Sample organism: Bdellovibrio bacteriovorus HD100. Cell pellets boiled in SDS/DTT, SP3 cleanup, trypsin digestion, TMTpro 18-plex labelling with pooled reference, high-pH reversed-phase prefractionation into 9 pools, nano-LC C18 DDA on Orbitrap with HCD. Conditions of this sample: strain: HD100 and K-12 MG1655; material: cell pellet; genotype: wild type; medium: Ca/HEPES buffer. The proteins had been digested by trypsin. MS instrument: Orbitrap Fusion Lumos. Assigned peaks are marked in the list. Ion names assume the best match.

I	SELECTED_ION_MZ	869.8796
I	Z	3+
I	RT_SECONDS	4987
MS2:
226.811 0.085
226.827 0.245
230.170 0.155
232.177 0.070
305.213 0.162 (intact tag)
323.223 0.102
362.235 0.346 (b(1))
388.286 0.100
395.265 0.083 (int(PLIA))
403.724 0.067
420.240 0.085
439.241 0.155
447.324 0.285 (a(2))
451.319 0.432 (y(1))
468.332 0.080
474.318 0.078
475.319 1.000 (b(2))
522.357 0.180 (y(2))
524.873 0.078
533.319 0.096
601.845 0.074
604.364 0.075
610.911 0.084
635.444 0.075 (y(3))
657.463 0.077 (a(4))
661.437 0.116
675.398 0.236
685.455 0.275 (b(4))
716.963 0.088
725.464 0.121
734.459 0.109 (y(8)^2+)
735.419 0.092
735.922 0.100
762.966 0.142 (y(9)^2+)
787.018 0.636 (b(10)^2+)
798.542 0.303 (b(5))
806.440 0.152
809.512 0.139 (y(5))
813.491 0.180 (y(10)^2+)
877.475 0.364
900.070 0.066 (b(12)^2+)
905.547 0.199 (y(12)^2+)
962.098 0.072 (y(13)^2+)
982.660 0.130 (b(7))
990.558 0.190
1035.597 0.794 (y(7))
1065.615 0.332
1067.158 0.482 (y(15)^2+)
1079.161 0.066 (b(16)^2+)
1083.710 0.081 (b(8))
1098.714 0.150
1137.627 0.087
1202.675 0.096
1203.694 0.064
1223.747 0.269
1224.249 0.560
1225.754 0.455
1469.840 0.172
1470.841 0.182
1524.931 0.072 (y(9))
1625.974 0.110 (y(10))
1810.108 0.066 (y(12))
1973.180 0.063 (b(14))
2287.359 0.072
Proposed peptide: [+304.2071]-GIPLIAITGK[+304.2071]PESSLAK[+304.2071]
Assignment confidence: secure, 99%
Mods: a TMTpro tag on the N-terminus, a TMTpro tag on K10 and a TMTpro tag on K17 | Formula: C101[13C]21H210N22[15N]6O32 | Theoretical neutral mass: 2606.6193 Da | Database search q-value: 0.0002 | From protein: Polysialic acid capsule expression protein (kpsF, Q6MPN9) | Neutral mass: 2606.617 Da | Order not fixed by the main ion series: P3-L4, A6-I7, P11-E12